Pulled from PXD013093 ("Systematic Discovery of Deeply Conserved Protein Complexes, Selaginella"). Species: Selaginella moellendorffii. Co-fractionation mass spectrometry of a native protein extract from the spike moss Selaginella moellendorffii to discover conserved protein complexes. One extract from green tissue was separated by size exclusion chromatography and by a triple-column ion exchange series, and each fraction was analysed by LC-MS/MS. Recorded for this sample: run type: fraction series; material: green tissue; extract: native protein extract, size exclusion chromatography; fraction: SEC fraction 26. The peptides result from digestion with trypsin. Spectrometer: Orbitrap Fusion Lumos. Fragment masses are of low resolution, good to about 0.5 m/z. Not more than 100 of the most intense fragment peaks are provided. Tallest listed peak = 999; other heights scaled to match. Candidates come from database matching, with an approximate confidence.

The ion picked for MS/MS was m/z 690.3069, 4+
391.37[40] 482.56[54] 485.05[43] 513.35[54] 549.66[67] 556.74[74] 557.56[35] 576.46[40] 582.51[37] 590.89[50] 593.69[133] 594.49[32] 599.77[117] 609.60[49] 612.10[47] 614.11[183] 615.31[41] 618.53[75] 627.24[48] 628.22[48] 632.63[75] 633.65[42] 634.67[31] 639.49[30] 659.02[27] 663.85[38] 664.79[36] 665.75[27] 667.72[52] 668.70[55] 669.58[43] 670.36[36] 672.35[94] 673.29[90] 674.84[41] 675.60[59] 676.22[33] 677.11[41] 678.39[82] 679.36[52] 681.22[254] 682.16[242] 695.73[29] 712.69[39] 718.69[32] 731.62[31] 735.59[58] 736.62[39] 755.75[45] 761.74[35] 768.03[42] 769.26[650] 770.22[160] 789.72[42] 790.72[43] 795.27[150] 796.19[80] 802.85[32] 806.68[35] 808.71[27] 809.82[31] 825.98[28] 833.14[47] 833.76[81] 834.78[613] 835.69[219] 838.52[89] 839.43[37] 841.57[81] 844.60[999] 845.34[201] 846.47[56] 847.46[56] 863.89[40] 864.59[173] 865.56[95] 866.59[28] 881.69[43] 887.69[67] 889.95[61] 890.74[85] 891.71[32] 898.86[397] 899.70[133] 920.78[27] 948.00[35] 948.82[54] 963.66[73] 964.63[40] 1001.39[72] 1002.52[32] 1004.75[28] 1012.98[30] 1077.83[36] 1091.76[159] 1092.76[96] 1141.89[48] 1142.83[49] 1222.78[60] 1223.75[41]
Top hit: VEFTEEEVQMFYEEGDVDHNRR
Certainty: confident
Formula: C118H172N32O43S
Monoisotopic mass: 2757.1977 Da
Error: +0.3 ppm
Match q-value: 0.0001
Peak labels: 614.11 y(10)++ | 769.26 y(12)++ | 834.78 y(13)++ | 898.86 y(14)++ | 795.27 y(19)+++ | 864.59 b(7) | 865.56 b(7) isotope